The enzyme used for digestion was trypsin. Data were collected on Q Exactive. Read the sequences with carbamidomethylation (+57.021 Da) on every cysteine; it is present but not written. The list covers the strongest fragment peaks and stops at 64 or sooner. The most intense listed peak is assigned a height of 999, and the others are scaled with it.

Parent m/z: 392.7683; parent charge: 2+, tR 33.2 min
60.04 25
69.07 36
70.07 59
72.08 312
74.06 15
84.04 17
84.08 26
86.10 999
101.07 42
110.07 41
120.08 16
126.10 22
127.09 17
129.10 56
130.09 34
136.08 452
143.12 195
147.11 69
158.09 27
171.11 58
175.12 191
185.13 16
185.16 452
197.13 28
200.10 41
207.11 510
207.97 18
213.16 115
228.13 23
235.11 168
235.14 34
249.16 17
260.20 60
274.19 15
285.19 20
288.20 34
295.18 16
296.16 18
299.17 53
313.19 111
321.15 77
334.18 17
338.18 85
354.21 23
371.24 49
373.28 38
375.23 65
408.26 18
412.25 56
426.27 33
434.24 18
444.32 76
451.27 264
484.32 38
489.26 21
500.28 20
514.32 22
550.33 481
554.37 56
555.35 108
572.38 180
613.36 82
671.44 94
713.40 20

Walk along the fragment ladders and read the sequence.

In neutral form, the 2+ precursor at m/z 392.7683 has a mass of 783.522 Da.

y ladder from the C-terminus, baseline water + proton = 19.018:
y1 147.11: +128.09 = K
y2 260.20: +113.09 = L/I
y3 373.28: +113.08 = L/I
y4 444.32: +71.04 = A
y5 572.38: +128.06 = Q
y6 671.44: +99.06 = V
Beyond the last y ion, up to the whole peptide (MH+): 113.09 = L/I

The b ions, taken from the N-terminus, build up from a proton (1.007):
b2 213.16: +212.15 = a gap that could be L/I + V
b4 412.25: +199.09 = a gap that could be A + Q
Last b -> MH+ - H2O (whole peptide): 354.27 = an open gap

The matched sequence, IVQALIK, has a theoretical mass of 783.522 Da. These steps cannot tell L from I.

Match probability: 99%
Fragment assignments: imm V = 72.08; imm Q-NH3 = 84.04; imm K-NH3 = 84.08; imm L/I = 86.10; imm Q = 101.07; y1-H2O = 129.10; y1-NH3 = 130.09; y1 = 147.11; internal AL = 185.13; a2 = 185.16; internal QA = 200.10; b2 = 213.16; internal VQ = 228.13; y2 = 260.20; internal VQA = 299.17; internal QAL = 313.19; y3 = 373.28; b4 = 412.25; internal QALI = 426.27; y4 = 444.32; y5-NH3 = 555.35; y5 = 572.38; y6 = 671.44